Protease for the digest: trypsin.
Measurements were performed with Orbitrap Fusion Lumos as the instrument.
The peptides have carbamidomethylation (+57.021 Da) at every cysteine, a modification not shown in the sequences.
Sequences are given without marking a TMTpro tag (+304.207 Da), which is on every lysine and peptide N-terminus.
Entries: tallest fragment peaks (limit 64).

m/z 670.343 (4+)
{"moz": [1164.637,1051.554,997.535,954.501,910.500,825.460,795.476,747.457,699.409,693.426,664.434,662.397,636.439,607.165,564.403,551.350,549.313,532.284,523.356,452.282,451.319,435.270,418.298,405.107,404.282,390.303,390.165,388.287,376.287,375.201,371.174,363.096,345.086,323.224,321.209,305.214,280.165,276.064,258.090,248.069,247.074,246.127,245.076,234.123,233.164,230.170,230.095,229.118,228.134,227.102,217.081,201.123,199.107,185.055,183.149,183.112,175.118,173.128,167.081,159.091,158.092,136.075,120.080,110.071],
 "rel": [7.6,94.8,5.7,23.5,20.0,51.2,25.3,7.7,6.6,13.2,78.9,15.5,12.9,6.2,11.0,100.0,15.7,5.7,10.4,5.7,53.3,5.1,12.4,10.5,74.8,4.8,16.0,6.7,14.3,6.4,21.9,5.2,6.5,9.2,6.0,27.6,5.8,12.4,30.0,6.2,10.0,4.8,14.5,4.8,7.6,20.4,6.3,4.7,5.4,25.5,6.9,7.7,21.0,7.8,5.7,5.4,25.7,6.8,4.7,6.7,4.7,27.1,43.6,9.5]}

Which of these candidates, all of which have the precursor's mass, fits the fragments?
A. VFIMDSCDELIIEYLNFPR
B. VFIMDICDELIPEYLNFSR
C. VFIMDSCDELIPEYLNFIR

Which one? C, VFIMDSCDELIPEYLNFIR.

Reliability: very strong, 99%
Ions assigned: immonium F (120.080); immonium Y (136.075); y1-NH3 (158.092); y1 (175.118); internal PE-CO (199.107); internal DE-CO (217.081); internal PE (227.102); internal LN (228.134); internal DE (245.076); internal MD (247.074); internal SC (248.069); internal CD (276.064); whole tag (305.214); internal DSC-H2O (345.086); internal DSC (363.096); internal LNF (375.201); a1 (376.287); internal PEY (390.165); b1 (404.282); internal CDE (405.107); y3 (435.270); a2 (523.356); y4-NH3 (532.284); y4 (549.313); b2 (551.350); a3 (636.439); y5 (662.397); b3 (664.434); b4 (795.476); y6 (825.460); b5 (910.500); y7 (954.501); b6 (997.535); y8 (1051.554); y9 (1164.637)